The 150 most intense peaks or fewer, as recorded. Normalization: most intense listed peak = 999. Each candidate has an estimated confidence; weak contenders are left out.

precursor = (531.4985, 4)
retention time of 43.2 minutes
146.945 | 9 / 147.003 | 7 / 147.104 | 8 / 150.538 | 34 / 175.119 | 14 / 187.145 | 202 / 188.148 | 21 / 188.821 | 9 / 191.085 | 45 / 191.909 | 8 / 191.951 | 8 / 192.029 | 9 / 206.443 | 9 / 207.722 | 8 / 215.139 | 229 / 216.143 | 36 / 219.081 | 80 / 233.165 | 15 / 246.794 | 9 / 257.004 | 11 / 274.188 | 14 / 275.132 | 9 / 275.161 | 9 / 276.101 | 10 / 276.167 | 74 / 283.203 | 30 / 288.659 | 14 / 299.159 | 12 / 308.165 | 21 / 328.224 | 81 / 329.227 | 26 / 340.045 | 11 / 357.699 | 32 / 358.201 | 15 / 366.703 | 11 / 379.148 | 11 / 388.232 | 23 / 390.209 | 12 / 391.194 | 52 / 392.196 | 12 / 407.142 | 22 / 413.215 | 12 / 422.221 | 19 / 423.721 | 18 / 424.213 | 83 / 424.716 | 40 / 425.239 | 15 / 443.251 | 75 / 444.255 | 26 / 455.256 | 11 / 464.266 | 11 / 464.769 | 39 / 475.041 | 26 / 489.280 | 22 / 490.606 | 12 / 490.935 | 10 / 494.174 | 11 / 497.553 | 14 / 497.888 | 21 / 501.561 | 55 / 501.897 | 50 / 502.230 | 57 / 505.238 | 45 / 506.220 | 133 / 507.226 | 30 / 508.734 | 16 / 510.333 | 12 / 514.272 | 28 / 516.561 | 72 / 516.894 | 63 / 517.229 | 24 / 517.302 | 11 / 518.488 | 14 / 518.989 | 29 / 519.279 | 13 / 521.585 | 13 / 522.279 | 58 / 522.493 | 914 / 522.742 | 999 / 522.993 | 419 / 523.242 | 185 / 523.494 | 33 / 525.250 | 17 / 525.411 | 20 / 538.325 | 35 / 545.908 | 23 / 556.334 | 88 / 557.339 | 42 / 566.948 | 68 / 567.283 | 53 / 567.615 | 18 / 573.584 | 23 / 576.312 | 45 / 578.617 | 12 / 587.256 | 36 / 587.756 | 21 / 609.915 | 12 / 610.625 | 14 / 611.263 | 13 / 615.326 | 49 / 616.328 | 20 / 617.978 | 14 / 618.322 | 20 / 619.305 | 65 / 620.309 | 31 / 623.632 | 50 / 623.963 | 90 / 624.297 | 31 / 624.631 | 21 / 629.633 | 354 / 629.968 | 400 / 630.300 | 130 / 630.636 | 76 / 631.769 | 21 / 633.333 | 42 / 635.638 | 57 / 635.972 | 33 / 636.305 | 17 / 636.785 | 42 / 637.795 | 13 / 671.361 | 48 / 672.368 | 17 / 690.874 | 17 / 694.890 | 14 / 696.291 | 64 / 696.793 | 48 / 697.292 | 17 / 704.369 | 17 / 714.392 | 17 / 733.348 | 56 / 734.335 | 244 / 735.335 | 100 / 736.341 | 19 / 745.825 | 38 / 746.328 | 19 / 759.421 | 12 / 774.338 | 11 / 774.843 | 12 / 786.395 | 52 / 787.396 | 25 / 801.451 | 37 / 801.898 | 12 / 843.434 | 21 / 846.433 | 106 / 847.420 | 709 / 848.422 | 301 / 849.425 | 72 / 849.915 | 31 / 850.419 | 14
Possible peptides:
#1 SMGMSADFQHAVEVGSTNVR, 0.90
Modified residues: none
Calculated monoisotopic mass: 2121.9572 Da
Precursor error: +3.6 ppm
Bonds covered: 13 of 19
Stretches of unproven order: S1-M2, A6-Q9, H10-V12
What each peak is: {"219.081": "b2", "696.291": "b13++", "635.638": "y18+++", "615.326": "y6-H2O", "696.793": "b13++ iso1", "191.085": "a2", "576.312": "y5", "633.333": "y6", "745.825": "b14++", "635.972": "y18+++ iso1", "357.699": "y7-H2O++", "849.915": "y16-H2O++", "388.232": "y3", "407.142": "b4", "489.280": "y4", "843.434": "y8-H2O", "308.165": "y6-H2O++", "631.769": "b12++", "616.328": "y6-H2O iso1", "746.328": "b14++ iso1", "422.221": "y8-H2O++", "636.305": "y18+++ iso2", "714.392": "y7-H2O", "697.292": "b13++ iso2", "358.201": "y7-H2O++ iso1", "850.419": "y16-H2O++ iso1", "175.119": "y1", "288.659": "y5++", "274.188": "y2", "390.209": "y11+++", "774.843": "b15++ iso1", "774.338": "b15++", "366.703": "y7++", "494.174": "b5", "379.148": "a4", "276.101": "b3"}

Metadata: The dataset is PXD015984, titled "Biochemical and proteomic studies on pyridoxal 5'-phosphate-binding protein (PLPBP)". Species sampled: Homo sapiens. The sample: treatment: DSSO cross-linking. Proteins were digested with trypsin. For these measurements the instrument was Orbitrap Fusion ETD and fragmentation was done by CID.